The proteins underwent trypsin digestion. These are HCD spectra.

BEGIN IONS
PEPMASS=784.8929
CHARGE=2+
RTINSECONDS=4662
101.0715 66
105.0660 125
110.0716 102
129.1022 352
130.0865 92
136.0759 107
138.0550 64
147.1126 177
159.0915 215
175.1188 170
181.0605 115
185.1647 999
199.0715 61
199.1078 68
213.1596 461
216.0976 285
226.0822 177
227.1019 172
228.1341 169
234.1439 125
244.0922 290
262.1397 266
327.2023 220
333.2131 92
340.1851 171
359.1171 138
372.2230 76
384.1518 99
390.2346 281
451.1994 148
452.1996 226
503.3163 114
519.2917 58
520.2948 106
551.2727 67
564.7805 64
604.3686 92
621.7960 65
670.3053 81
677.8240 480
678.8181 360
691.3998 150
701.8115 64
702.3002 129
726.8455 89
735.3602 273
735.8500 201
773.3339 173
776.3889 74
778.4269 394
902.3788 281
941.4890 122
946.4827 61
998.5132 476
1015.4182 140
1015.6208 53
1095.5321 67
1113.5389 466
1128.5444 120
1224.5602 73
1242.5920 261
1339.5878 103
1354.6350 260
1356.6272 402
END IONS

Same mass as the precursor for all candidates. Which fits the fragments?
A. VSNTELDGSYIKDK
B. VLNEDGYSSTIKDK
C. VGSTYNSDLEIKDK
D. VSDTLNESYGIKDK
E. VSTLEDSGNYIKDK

B - VLNEDGYSSTIKDK.

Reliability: 0.99
Matched peaks: y1 at 147.1126; y2 at 262.1397; y3 at 390.2346; y4 at 503.3163; y5 at 604.3686; y6 at 691.3998; y7 at 778.4269; y8 at 941.4890; y9 at 998.5132; y10 at 1113.5389; y11 at 1242.5920; y11 2+ at 621.7960; y12 at 1356.6272; y12 2+ at 678.8181; y13 2+ at 735.3602; b2 at 213.1596; b3 at 327.2023; y1-H2O at 129.1022; y1-NH3 at 130.0865; y3-H2O at 372.2230; y10-H2O at 1095.5321; y12-NH3 2+ at 670.3053; y13-NH3 2+ at 726.8455; a2 at 185.1647; int. NE-CO at 216.0976; int. NE-H2O at 226.0822; int. LN at 228.1341; int. NE at 244.0922; int. NED at 359.1171; Imm-Y at 136.0759